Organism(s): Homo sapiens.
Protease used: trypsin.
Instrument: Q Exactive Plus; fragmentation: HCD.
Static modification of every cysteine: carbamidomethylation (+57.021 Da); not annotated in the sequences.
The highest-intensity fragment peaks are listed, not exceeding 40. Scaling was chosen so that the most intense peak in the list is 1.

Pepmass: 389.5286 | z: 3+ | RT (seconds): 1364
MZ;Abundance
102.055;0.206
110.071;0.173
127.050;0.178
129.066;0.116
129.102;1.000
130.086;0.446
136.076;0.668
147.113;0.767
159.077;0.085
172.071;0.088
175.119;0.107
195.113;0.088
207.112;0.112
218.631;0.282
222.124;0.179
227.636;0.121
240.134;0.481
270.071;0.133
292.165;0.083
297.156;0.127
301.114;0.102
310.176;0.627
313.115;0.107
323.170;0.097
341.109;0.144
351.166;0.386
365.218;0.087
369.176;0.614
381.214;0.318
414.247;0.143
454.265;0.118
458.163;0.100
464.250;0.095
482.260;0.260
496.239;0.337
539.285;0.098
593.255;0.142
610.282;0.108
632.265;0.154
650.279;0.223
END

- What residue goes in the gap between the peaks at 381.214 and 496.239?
  The observed gap, 115.025, agrees with the residue mass of aspartate (D), 115.027.

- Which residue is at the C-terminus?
  Lysine, symbol K.

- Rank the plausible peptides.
  EKELGNDAYK
Confidence: confident
Alternative assignments: nothing close

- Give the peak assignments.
  - 102.055: a1
- 129.102: y1-H2O
- 130.086: y1-NH3
- 136.076: Y immonium
- 147.113: y1
- 172.071: internal GN
- 240.134: b2-H2O
- 292.165: y2-H2O
- 301.114: internal NDA
- 310.176: y2
- 369.176: b3-H2O
- 381.214: y3
- 482.260: b4-H2O
- 496.239: y4
- 539.285: b5-H2O
- 593.255: y5-NH3
- 610.282: y5
- 650.279: y6-NH3

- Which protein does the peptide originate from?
  Stress-induced-phosphoprotein 1 (STIP1, P31948), residues 228 to 237.

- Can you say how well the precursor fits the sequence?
  That is an error of +2.1 ppm, since the calculated m/z is 389.5278.

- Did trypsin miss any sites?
  1 skipped, after K2.